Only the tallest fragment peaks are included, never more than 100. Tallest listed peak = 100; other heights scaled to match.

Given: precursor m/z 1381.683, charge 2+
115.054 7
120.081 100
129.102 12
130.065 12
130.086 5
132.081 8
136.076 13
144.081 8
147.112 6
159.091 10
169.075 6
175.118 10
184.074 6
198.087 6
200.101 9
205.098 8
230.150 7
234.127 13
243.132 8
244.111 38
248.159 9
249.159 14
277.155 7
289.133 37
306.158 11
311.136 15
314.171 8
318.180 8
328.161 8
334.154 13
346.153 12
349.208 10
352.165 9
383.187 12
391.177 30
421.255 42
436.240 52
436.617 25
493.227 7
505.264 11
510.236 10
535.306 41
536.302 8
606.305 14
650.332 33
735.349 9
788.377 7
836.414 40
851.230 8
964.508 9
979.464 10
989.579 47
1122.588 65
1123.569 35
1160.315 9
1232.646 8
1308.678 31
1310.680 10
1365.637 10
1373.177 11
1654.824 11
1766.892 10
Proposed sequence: WFGFLEAQQAFQSVGTKWDVSTTK via the M+1 peak
Probability: 90%
Modifications: none
Formula: C129H185N31O37
Bond coverage: 14 of 23
Protein: Bifunctional glutamate/proline--tRNA ligase (EPRS1, P07814)
Neutral mass: 2761.351 Da (M+1 peak)
Labelled peaks: 147.11 (y1 +K), 248.16 (y2 +T), 349.21 (y3 +T), 436.24 (y4 +S), 535.31 (y5 +V), 650.33 (y6 +D), 836.41 (y7 +W), 964.51 (y8 +K), 1122.59 (y10 +GT), 1308.68 (y12 +SV), 1654.82 (y15 +AFQ), 334.15 (b2 +WF), 391.18 (b3 +G), 979.46 (b8), 129.10 (y1-H2O), 130.09 (y1-NH3), 230.15 (y2-H2O), 306.16 (a2), 200.10 (int. AQ), 205.10 (int. FG), 243.13 (int. LE), 314.17 (int. LEA), 318.18 (int. GFL), 328.16 (int. AQQ), 352.17 (int. FGF), 120.08 (imm(F)), 159.09 (imm(W))

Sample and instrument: Organism: Homo sapiens. The sample was digested using trypsin. Fragmented using HCD.